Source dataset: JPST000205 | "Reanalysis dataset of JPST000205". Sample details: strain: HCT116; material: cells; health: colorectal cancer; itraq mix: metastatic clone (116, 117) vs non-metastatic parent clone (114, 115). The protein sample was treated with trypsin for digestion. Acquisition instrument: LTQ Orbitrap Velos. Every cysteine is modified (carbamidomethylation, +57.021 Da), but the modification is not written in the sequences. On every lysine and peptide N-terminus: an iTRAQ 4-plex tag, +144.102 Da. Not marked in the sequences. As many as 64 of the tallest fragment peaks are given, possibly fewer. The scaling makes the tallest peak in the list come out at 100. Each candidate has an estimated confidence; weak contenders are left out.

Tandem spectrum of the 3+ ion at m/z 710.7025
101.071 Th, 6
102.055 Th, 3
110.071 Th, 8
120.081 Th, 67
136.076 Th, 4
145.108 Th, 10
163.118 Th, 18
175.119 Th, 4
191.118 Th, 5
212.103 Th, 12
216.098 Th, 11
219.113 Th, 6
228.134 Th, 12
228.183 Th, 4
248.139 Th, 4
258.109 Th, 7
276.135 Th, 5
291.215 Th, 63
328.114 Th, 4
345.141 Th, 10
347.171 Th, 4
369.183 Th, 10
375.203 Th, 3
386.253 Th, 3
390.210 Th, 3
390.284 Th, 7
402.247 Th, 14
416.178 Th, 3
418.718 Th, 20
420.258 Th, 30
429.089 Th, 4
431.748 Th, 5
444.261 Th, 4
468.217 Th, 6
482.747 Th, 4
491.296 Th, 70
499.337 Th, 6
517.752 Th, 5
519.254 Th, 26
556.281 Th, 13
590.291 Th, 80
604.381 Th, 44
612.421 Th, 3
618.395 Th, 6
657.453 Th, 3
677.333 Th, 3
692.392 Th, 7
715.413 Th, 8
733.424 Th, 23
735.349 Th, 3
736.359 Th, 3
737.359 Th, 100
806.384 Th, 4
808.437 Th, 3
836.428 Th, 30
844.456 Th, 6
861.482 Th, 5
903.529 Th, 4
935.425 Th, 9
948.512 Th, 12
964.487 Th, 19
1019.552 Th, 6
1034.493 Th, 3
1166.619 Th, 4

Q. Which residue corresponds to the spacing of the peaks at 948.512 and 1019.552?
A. A difference of 71.040 is observed; it matches alanine (A), residue mass 71.037.

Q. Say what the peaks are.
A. 291.215 -> y1 +K, 420.258 -> y2 +E, 491.296 -> y3 +A, 604.381 -> y4 +I, 733.424 -> y5 +E, 861.482 -> y6 +Q, 948.512 -> y7 +S, 1019.552 -> y8 +A, 1166.619 -> y9 +F, 390.210 -> b3 +STG, 519.254 -> b4 +E, 590.291 -> b5 +A, 737.359 -> b6 +F, 836.428 -> b7 +V, 964.487 -> b8 +Q, 402.247 -> y2-H2O, 715.413 -> y5-H2O, 844.456 -> y6-NH3, 808.437 -> a7, 191.118 -> int AF-CO, 216.098 -> int SQ, 219.113 -> int AF, 228.134 -> int VQ, 248.139 -> int QF-CO, 258.109 -> int QE, 276.135 -> int QF, 345.141 -> int SQE, 347.171 -> int QFA, 375.203 -> int FVQ, 416.178 -> int ASQE, 101.071 -> immonium Q, 102.055 -> immonium E, 120.081 -> immonium F, 145.108 -> cleaved tag

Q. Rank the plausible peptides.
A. {"STGEAFVQFASQEIAEK": "secure, 99%"}

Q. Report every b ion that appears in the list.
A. b3, b4, b5, b6, b7 and b8.

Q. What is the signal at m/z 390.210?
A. The peak at m/z 390.210 is the ion b3, which here means the first 3 residues (STG), charge 1+.